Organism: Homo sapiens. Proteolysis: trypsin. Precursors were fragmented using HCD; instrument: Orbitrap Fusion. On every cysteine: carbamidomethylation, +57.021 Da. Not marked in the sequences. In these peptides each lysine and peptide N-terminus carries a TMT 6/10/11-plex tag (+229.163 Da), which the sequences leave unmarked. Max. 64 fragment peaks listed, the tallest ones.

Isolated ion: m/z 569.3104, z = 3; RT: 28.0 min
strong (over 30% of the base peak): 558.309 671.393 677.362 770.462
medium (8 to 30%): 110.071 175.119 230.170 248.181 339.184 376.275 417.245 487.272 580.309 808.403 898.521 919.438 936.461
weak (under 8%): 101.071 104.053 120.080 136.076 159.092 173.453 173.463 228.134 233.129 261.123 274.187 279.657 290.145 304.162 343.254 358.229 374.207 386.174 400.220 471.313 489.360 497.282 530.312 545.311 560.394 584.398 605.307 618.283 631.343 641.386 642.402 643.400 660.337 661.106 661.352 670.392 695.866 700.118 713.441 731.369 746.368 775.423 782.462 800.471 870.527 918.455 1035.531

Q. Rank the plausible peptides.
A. QEALVQMPYLER (very high, 99%)

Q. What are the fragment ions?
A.
175.119: y1+
304.162: y2+
417.245: y3+
580.309: y4+
677.362: y5+
339.184: y5++
808.403: y6+
936.461: y7+
1035.531: y8+
358.229: b1+
487.272: b2+
558.309: b3+
671.393: b4+
770.462: b5+
898.521: b6+
400.220: y3-NH3+
660.337: y5-NH3+
918.455: y7-H2O+
919.438: y7-NH3+
530.312: a3+
643.400: a4+
870.527: a6+
228.134: int. VQ
233.129: int. PY-CO
261.123: int. PY
374.207: int. PYL
101.071: imm Q
104.053: imm M
136.076: imm Y
230.170: tag ion

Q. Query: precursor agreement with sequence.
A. theoretical_mz=569.3097; error=+1.3 ppm.

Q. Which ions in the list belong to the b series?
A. b1, b2, b3, b4, b5 and b6.